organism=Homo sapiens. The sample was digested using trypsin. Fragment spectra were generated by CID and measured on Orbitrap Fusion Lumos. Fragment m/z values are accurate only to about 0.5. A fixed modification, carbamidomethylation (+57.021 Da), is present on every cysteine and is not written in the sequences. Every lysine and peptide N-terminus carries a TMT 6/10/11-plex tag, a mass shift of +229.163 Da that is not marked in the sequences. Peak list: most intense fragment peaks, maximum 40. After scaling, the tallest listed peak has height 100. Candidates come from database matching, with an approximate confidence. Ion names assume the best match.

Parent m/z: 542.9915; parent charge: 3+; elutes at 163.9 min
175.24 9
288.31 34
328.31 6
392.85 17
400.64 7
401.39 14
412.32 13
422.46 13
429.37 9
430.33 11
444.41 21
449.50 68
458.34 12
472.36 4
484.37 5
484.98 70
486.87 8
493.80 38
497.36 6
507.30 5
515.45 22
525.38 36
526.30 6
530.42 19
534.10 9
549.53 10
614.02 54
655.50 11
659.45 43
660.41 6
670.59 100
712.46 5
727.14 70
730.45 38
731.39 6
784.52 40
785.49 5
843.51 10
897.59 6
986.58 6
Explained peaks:
ion	m/z
y1	175.24
y2	288.31
y3	401.39
y4	530.42
y5	659.45
y6	730.45
y7	843.51
y7++	422.46
y8++	486.87
b3	429.37
b5	655.50
b5++	328.31
b6	784.52
b6++	392.85
b7	897.59
b7++	449.50
b8++	484.98
b9++	549.53
b10++	614.02
b11++	670.59
b12++	727.14
y6-H2O	712.46
b3-NH3	412.32
y5 M+1	660.41
y6 M+1	731.39
b6 M+1	785.49
Proposed peptide: AGALLELAEELLR
Reliability: 99%
Elemental formula: C70[13C]4H128N17[15N]O22; Matched intensity: 78%; Cleavages seen: 9 of 12; Measured neutral mass: 1625.953 Da; Peptide ends: one end was not made by the enzyme